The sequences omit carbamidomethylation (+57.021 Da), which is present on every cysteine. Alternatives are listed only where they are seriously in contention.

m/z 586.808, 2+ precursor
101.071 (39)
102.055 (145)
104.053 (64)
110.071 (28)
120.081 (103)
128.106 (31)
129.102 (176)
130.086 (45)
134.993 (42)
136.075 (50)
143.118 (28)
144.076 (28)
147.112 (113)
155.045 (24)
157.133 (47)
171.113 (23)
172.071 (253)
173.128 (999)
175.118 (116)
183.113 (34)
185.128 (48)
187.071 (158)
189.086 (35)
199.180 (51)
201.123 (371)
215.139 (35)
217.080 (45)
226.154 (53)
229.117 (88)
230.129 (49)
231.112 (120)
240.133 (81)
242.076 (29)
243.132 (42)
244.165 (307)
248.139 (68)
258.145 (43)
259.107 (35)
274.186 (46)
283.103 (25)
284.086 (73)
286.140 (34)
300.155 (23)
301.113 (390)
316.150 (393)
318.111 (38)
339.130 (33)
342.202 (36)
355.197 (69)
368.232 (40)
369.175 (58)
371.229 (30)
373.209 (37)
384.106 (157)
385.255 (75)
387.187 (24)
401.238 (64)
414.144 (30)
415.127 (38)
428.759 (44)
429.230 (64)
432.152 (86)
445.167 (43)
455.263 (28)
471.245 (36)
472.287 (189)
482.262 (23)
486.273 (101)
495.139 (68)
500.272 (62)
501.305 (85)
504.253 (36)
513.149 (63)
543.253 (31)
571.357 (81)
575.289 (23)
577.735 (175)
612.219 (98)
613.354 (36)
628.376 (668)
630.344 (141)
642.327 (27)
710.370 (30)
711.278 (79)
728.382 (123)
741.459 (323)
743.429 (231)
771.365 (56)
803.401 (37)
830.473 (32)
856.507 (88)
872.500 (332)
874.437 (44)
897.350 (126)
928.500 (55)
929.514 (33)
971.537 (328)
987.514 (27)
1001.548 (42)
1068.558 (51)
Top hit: NGEMLGVSPLR (confidence 99%)
Formula: C49H85N15O16S
Calculated mass: 1171.6019 Da
Explained intensity: 31%
Bond coverage: 8 of 10
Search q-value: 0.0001
Order not fixed by the main ion series: N1-G2, P9-L10
Peak labels: {"immonium E": 102.055, "immonium M": 104.053, "a2": 144.076, "b2-NH3": 155.045, "b2": 172.071, "y1": 175.118, "b3-H2O": 283.103, "b3-NH3": 284.086, "b3": 301.113, "internal GEM": 318.111, "y3-NH3": 368.232, "y3": 385.255, "b4-H2O": 414.144, "b4-NH3": 415.127, "b4": 432.152, "y4-NH3": 455.263, "y4": 472.287, "y5": 571.357, "y6": 628.376, "y7": 741.459, "y8": 872.500, "y9": 1001.548}

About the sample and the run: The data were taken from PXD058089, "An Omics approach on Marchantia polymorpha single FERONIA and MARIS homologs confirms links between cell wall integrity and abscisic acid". The sample was taken from Marchantia polymorpha. Sample details: run type: fraction series; material: thallus with rhizoids; pooled conditions: Tak-1, Tak-2, Mpfer-1, Mpmri-1; extract: strong cation exchange fractionation; fraction: SCX fraction 7. The proteins underwent trypsin digestion. Peptides were fragmented with HCD and the spectra were recorded on Q Exactive Plus.